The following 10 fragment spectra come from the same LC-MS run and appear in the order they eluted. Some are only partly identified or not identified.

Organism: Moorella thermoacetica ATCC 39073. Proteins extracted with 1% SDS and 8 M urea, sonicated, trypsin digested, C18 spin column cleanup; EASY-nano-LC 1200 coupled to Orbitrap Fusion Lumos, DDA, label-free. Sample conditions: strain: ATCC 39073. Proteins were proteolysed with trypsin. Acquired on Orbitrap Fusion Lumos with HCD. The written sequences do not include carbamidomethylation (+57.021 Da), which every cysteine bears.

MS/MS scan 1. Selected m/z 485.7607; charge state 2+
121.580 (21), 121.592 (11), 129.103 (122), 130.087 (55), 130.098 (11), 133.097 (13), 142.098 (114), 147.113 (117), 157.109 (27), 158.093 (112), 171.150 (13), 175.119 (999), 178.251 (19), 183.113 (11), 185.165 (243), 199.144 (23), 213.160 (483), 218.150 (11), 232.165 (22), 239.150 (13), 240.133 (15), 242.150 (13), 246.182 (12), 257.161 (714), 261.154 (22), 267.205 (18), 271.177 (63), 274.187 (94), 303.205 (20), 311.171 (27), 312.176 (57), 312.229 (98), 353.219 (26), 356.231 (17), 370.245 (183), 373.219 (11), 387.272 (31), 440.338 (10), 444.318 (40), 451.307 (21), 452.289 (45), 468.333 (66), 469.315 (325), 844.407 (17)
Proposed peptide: unassigned

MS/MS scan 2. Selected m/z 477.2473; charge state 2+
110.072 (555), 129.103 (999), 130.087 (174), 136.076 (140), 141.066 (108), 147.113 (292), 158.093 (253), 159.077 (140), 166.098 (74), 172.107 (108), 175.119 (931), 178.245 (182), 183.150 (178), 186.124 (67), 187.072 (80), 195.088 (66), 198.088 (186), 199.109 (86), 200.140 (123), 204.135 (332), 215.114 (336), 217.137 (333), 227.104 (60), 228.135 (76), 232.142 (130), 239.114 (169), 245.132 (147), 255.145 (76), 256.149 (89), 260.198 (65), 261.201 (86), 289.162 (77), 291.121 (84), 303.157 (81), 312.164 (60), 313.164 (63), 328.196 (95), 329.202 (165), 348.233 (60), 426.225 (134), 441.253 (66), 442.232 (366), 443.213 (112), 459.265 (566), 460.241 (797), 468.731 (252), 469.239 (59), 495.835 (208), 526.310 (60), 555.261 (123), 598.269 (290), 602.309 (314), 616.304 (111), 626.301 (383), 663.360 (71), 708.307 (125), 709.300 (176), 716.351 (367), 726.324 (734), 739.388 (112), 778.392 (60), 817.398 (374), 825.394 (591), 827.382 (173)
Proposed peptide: KVQYMER
Match probability: 0.90
Peaks accounted for: y1 at 175.119, y5 at 726.324, y6 at 825.394, y4 at 598.269, y1-NH3 at 158.093, parent-NH3^2 at 468.731, y5-NH3 at 709.300, imm Y at 136.076, y5-H2O at 708.307, y4-NH3^2 at 291.121

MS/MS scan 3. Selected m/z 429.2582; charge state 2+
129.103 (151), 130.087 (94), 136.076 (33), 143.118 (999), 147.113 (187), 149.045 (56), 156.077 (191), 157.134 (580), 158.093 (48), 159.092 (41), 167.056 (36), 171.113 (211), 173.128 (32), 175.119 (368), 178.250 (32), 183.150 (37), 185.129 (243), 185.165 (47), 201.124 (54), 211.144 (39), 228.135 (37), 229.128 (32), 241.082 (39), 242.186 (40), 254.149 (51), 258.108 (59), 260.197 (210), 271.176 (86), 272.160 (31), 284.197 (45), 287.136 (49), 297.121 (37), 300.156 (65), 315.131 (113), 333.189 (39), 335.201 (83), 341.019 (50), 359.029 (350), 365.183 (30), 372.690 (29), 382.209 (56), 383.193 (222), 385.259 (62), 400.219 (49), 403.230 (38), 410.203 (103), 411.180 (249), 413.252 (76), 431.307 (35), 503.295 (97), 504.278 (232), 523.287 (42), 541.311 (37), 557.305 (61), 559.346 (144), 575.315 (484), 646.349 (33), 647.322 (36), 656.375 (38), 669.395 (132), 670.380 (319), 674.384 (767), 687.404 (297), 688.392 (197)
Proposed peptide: AVQEGIIK
Match probability: 0.65
Peaks accounted for: a2 at 143.118, y6-NH3 at 670.380, y6 at 687.404, b2 at 171.113, y2 at 260.197, y1 at 147.113, y1-H2O at 129.103, y5 at 559.346, y6-H2O at 669.395, internal QEG at 315.131, b4-H2O at 410.203, y1-NH3 at 130.087, a3 at 271.176, y6-H2O^2 at 335.201, internal EGI at 300.156, y2-H2O at 242.186, internal QEG-H2O at 297.121
Probably co-isolated: AIVATVER, charge 2, m/z 429.76; its peaks: y1 at 175.119, b2 at 185.129, b3 at 284.197, y3 at 403.230, y4 at 504.278, y5 at 575.315, y6 at 674.384

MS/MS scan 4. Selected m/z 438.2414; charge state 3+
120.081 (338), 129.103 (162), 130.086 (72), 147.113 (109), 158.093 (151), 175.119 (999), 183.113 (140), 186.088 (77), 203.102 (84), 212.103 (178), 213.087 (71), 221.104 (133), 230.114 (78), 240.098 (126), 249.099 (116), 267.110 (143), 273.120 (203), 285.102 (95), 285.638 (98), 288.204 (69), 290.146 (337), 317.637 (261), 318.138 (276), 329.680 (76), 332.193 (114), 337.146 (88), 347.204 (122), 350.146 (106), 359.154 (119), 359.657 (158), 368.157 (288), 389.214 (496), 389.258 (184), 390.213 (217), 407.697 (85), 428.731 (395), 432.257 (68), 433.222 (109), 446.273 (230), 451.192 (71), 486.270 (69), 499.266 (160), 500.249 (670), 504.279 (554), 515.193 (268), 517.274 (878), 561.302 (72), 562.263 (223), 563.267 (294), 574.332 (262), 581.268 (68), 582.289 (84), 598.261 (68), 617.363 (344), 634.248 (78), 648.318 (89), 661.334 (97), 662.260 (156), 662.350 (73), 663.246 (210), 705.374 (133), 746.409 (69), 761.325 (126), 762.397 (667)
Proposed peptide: unidentified
A peptide near this m/z would explain some peaks: TEHM(+15.99)FMQVDR, charge 3, m/z 437.19; its peaks: y1 at 175.119, y2 at 290.146, b3 at 368.157, y3 at 389.214, b4 at 515.193, y4 at 517.274, y5 at 648.318, b5 at 662.260

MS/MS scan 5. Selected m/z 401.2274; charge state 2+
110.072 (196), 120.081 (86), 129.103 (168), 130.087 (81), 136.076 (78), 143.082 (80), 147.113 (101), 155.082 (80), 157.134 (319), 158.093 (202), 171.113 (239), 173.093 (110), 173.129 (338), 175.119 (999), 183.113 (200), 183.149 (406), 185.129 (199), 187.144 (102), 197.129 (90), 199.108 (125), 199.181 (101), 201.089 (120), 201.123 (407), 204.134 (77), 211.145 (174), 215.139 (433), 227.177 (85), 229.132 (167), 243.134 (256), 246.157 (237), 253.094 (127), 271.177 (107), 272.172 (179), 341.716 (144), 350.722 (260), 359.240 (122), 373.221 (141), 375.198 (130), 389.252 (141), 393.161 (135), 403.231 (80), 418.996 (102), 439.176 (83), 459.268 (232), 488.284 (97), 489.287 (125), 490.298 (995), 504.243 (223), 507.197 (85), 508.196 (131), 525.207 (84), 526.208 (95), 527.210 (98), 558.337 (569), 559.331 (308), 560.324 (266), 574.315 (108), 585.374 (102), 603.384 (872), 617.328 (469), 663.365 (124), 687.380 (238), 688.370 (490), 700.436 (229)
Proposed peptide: LALEEAR
Match probability: 0.75
Runners-up: LAIEEAR, 0.20
Peaks accounted for (first sequence): y1 at 175.119, y6 at 688.370, y5 at 617.328, a2 at 157.134, y2 at 246.157, y4 at 504.243, y1-NH3 at 158.093, b2 at 185.129, y2-NH3 at 229.132, y3 at 375.198

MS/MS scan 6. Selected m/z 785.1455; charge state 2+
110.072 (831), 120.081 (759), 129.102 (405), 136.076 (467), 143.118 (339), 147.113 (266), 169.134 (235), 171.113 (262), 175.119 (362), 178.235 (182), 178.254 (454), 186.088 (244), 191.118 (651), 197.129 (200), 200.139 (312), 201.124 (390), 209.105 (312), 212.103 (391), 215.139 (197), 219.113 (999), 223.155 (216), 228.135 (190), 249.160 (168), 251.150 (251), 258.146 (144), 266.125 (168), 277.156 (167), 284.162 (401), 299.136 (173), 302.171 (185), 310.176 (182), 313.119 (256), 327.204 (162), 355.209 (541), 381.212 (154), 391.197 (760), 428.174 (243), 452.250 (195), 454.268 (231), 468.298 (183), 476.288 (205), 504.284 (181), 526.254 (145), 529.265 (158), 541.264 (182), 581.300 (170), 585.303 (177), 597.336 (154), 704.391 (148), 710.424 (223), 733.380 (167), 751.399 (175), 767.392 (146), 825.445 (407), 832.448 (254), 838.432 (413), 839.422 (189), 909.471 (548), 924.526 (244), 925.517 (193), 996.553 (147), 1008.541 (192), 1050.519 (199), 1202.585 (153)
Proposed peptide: unidentified
A peptide near this m/z would explain some peaks: VPWIHAQITNGGAVASGIEAAYK, charge 3, m/z 785.09; its peaks: y1 at 147.113, b2 at 197.129, y2 at 310.176, y3 at 381.212, y4 at 452.250, b6 at 704.391, y7 at 751.399, b7 at 832.448, y8 at 838.432, y9 at 909.471, y10 at 1008.541

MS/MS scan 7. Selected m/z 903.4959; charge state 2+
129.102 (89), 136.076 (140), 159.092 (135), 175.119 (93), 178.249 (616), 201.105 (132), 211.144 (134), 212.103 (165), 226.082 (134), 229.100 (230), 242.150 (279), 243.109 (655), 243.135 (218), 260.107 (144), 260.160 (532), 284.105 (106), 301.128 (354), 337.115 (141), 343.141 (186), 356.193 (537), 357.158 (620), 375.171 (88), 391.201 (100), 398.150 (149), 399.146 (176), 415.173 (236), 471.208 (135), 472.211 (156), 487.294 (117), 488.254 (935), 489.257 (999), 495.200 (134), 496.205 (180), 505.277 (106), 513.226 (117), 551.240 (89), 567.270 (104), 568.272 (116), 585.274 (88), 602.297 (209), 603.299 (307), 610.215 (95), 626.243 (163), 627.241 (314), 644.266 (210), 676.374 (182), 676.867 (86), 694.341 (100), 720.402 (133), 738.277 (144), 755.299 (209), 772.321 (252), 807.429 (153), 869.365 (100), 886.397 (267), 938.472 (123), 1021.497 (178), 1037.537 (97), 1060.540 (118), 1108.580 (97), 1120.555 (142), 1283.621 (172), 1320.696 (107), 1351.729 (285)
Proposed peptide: unidentified

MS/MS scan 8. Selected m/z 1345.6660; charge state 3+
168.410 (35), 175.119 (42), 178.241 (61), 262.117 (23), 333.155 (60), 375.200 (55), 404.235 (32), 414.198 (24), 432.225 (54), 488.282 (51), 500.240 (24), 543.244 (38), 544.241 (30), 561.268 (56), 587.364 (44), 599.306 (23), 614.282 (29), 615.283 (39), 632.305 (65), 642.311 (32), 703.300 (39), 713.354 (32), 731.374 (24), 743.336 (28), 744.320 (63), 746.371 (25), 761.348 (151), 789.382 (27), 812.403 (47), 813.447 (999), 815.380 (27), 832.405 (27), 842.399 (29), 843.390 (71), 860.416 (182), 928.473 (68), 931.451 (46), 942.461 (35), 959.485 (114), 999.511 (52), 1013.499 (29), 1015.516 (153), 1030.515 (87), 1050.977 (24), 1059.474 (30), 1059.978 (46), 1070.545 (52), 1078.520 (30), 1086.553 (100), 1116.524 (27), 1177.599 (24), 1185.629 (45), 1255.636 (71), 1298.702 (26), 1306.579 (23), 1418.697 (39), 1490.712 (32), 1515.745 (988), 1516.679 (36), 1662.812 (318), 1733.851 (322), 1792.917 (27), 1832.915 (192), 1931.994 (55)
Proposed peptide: LEELGAVCEETSLPHTEYALPAYYLVAPAEASSNLAR
Match probability: 0.60
Peaks accounted for: y10 at 1015.516, y11 at 1086.553, y20^2 at 1070.545, y12 at 1185.629, y1 at 175.119, y17 at 1792.917, y13 at 1298.702

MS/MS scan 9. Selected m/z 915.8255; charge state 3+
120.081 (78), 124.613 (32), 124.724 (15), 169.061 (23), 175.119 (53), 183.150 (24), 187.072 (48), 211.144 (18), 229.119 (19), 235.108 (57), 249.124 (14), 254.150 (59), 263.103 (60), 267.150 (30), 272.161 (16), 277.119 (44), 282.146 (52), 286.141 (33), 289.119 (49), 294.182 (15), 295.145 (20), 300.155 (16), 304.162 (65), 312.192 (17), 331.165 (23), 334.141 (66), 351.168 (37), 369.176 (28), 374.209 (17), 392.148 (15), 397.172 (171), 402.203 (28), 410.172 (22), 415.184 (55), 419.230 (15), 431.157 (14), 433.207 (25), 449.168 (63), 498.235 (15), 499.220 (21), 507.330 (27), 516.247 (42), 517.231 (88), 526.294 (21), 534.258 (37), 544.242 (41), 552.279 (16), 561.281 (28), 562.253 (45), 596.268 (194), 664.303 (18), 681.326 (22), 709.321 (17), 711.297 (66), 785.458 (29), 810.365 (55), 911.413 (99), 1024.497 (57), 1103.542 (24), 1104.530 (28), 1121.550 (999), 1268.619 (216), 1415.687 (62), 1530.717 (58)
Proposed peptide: not identified
A peptide near this m/z would explain some peaks: EGIDFFPLTVDYEER, charge 2, m/z 915.43; its peaks: y1 at 175.119, b2 at 187.072, b3 at 300.155, y2 at 304.162, b4 at 415.184, y3 at 433.207, b5 at 562.253, y4 at 596.268, b6 at 709.321, y5 at 711.297, y6 at 810.365, y7 at 911.413, y8 at 1024.497, y9 at 1121.550, y10 at 1268.619, y11 at 1415.687, y12 at 1530.717

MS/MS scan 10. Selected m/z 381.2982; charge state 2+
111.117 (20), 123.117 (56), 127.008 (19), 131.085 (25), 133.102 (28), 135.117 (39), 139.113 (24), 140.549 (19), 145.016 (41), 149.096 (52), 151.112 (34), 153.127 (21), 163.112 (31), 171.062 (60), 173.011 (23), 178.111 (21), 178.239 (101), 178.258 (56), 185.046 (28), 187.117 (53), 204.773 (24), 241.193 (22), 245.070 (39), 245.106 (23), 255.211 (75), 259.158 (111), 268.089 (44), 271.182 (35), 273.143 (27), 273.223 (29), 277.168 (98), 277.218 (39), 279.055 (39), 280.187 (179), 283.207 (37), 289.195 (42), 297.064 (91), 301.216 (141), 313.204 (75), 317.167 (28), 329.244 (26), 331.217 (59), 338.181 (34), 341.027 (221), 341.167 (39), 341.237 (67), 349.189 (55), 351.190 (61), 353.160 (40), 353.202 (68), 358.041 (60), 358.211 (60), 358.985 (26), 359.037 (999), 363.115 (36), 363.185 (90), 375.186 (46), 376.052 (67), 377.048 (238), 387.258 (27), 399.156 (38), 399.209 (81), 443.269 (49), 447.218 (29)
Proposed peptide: no peptide assigned